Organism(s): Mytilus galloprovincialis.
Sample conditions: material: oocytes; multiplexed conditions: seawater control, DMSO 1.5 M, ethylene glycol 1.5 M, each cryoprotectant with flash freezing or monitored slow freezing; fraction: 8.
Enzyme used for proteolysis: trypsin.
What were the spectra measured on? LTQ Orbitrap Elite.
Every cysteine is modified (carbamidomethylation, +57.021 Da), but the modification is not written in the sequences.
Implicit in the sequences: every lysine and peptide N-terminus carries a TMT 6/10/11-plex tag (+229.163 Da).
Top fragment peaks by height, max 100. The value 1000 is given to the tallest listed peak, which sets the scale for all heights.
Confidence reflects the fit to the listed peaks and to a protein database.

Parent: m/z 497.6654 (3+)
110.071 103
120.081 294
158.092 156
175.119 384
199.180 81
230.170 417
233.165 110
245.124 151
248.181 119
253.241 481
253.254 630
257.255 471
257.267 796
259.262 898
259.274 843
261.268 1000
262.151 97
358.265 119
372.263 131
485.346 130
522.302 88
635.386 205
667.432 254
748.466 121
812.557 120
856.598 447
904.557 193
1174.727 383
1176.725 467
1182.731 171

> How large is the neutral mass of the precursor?
Taking the proton mass 1.00728 off the m/z and then multiplying by 3 gives 1489.974 Da.

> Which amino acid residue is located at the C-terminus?
R = arginine.

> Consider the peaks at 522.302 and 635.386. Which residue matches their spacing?
The spacing comes out at 113.084. That corresponds to leucine or isoleucine (L/I), residue mass 113.084.

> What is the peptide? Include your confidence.
KGVILFLSR (confident, 99%)

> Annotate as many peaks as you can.
ion	m/z
immonium F	120.081
y1-17	158.092
y1	175.119
whole tag	230.170
y2-17	245.124
y2	262.151
b3^2	372.263
b5^2	485.346
y4	522.302
y5	635.386
y6	748.466
b4	856.598
y8	904.557